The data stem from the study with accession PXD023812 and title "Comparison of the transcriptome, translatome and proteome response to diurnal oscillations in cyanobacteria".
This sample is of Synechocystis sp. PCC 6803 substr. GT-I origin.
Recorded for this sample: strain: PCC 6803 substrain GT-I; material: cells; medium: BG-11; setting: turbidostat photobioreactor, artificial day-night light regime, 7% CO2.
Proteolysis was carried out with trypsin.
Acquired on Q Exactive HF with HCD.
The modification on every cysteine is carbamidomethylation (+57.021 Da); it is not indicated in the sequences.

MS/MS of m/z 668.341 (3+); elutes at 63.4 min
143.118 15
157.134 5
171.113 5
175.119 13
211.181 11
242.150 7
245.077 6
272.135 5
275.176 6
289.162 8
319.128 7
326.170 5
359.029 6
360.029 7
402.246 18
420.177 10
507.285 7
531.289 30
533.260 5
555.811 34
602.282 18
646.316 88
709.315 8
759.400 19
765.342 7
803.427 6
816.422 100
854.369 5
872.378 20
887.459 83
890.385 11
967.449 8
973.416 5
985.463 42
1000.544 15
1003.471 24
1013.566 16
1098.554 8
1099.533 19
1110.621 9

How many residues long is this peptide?
It contains 19 residues.

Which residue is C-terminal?
R, arginine.

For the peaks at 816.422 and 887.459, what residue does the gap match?
The step is 71.037; alanine (A) has residue mass 71.037 and matches it.

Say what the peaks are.
143.118 (internal GI-CO) | 171.113 (internal GI) | 175.119 (y1+) | 242.150 (internal IAG) | 245.077 (internal DE) | 272.135 (y2-NH3+) | 289.162 (y2+) | 326.170 (internal PLD) | 402.246 (y3+) | 531.289 (y4+) | 646.316 (y5+) | 709.315 (b8-H2O+) | 759.400 (y6+) | 816.422 (y7+) | 872.378 (b9-H2O+) | 887.459 (y8+) | 890.385 (b9+) | 985.463 (b10-H2O+) | 1000.544 (y9+) | 1003.471 (b10+) | 1098.554 (b11-H2O+)

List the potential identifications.
GGTGPLDEYLIAGIDEINR
Probability: 99%